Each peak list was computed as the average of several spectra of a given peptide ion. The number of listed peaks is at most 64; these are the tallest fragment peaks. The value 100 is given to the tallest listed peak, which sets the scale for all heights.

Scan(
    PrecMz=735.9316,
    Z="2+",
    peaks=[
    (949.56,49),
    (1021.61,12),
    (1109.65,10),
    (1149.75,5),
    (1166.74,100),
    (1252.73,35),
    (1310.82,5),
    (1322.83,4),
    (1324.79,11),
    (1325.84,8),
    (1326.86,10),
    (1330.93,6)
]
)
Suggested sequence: [iTRAQ8plex]-GC[Carbamidomethyl]VASVAAK[iTRAQ8plex]
Confidence: 0.90
Alternative assignments: -
Mods: an iTRAQ 8-plex tag on the N-terminus, carbamidomethylation on C2 and an iTRAQ 8-plex tag on K9
Chemical formula: C49[13C]14H111N17[15N]2O18S
Theoretical neutral mass: 1469.8486 Da
Matched intensity: 23%
Annotation: y7 or b7 at 949.56 | y8 at 1109.65

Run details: Sample origin: Arabidopsis thaliana. Fragmentation by CID. The fragment scans are low resolution (about ±0.5 m/z).